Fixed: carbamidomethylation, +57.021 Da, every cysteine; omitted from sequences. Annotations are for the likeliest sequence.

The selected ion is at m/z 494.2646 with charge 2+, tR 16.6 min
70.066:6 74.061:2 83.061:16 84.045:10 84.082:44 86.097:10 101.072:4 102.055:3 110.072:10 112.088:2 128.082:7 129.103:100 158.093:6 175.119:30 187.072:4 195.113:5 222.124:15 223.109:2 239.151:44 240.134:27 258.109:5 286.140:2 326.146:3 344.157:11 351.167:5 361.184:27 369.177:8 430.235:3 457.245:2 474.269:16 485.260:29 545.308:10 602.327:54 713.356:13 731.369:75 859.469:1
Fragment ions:
* 731.369 = y7
* 602.327 = y6
* 239.151 = b2-H2O
* 84.082 = Imm-K-NH3
* 175.119 = y1
* 485.260 = p-H2O(2+)
* 240.134 = b2-NH3
* 361.184 = y3
* 474.269 = y4
* 713.356 = y7-H2O
* 344.157 = y3-NH3
* 86.097 = Imm-L/I
* 84.045 = Imm-E-H2O
* 545.308 = y5
* 369.177 = b3-NH3
* 158.093 = y1-NH3
* 258.109 = internal-EGA
* 101.072 = a1
* 187.072 = internal-EG
* 430.235 = y8(2+)
* 102.055 = Imm-E
* 112.088 = Imm-R-NH3
* 457.245 = y4-NH3
* 859.469 = y8
Putative peptide: QKEGAIGER
Certainty: 99%
Also possible: none found
Modifications: none
Formula: C40H70N14O15
Monoisotopic mass: 986.5145 Da
Matched intensity: 72%
Backbone bonds with an ion: 7 of 8
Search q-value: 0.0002
Measured neutral mass: 986.515 Da
Order not fixed by the main ion series: G7-E8

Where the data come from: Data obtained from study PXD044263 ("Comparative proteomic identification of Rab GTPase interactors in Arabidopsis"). Sample species: Arabidopsis thaliana. The sample: strain: Col-0; material: roots; treatment: naphthyl acetic acid; dose: 5 µM; time: 3 days after treatment (17 days growth); medium: 0.3x Murashige and Skoog, 1% sucrose, liquid; extract: anti-GFP co-immunoprecipitation of crosslinked microsomes. Digestion of the proteins employed trypsin. The data come from Q Exactive.